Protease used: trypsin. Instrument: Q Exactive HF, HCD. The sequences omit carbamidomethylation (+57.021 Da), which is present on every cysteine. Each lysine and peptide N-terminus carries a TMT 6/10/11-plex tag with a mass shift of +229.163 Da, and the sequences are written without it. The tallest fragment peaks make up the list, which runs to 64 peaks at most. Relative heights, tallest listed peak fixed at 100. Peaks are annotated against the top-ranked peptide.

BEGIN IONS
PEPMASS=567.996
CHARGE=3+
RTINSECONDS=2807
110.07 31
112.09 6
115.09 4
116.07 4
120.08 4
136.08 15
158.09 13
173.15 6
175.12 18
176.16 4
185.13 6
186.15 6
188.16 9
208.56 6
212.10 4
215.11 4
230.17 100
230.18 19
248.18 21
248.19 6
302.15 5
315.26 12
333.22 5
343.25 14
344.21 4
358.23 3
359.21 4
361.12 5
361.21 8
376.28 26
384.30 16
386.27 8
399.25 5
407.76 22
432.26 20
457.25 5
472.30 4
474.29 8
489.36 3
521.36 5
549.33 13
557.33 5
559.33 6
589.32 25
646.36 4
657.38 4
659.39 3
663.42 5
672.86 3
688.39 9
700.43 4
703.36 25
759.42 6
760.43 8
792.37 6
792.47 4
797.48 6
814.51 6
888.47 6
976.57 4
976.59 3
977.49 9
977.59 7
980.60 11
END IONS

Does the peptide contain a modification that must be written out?
No modification to report.

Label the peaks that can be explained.
mz,ion
376.28,y1 +K
814.51,y5
407.76,y5^2+
557.33,y8^2+ +VAE
361.21,b1 +M
474.29,b2 +I
589.32,b3 +D
688.39,b4 +V
759.42,b5 +A
888.47,b6 +E
700.43,y4-NH3
797.48,y5-NH3
399.25,y5-NH3^2+
333.22,a1
112.09,R-NH3 immonium
230.17,tag ion

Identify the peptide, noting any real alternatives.
MIDVAEPGQRK [almost certain]

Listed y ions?
y1, y5 and y8.

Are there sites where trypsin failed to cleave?
After R10; 1 in total.

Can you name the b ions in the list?
b1, b2, b3, b4, b5 and b6.